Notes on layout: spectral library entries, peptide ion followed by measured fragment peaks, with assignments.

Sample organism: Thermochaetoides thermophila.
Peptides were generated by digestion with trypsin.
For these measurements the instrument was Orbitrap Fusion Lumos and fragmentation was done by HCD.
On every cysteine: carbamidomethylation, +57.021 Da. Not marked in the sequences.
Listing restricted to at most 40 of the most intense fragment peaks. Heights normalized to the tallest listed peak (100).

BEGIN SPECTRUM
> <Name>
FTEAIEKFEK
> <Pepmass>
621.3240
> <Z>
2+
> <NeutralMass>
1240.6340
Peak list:
(186.091, 4)
(201.087, 6) <int(EA)>
(203.103, 8) <int(TE-CO)>
(221.128, 63) <a2>
(231.098, 12) <int(TE)>
(231.113, 38) <b2-H2O>
(240.134, 11)
(249.123, 35) <b2>
(258.145, 11) <y2-H2O>
(276.155, 6) <y2>
(302.135, 12) <int(TEA)>
(314.171, 5) <int(EAI)>
(360.156, 22) <b3-H2O>
(378.166, 10) <b3>
(405.214, 6) <y3-H2O>
(423.224, 18) <y3>
(431.193, 5) <b4-H2O>
(432.745, 8) <y7++>
(449.203, 16) <b4>
(488.261, 23) <y8-H2O++>
(497.266, 17) <y8++>
(547.790, 35) <y9++>
(551.319, 24) <y4>
(589.335, 4)
(612.319, 13) <precursor-H2O++>
(662.351, 8) <y5-H2O>
(680.361, 43) <y5>
(700.366, 6)
(718.377, 13)
(793.445, 44) <y6>
(819.425, 5) <b7>
(847.420, 8)
(864.482, 71) <y7>
(948.473, 6)
(966.492, 5) <b8>
(975.514, 16) <y8-H2O>
(993.525, 100) <y8>
(1094.572, 29) <y9>
(1095.546, 8) <b9>
(1104.557, 5)
END SPECTRUM
Assignment confidence: very strong

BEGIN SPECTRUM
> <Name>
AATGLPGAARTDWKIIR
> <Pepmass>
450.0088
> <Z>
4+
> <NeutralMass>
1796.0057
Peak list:
(212.103, 5)
(254.150, 3) <int(TGL-H2O)>
(270.160, 3)
(272.160, 3) <int(TGL)>
(283.140, 4) <b4-H2O>
(288.203, 6) <y2>
(297.192, 2)
(298.155, 3)
(325.187, 2) <int(GLPG)>
(335.169, 9)
(335.723, 5)
(349.721, 3) <y5-NH3++>
(358.234, 19) <y5++>
(368.229, 5)
(379.222, 2)
(396.224, 6) <b5-H2O>
(401.287, 23) <y3>
(456.260, 2)
(461.933, 53) <y12+++>
(492.256, 4)
(529.382, 8) <y4>
(541.381, 2)
(572.278, 5)
(579.840, 3) <y9++>
(588.346, 3)
(615.358, 7) <y10++>
(635.357, 4) <y11-NH3++>
(643.869, 44) <y11++>
(669.331, 36)
(683.391, 2) <y12-H2O++>
(683.884, 10) <y12-NH3++>
(692.396, 100) <y12++>
(715.460, 11) <y5>
(748.938, 2) <y13++>
(777.448, 7) <y14++>
(802.440, 2)
(839.435, 2)
(855.409, 3)
(931.534, 2) <y7>
(983.504, 3)
END SPECTRUM
Assignment confidence: very strong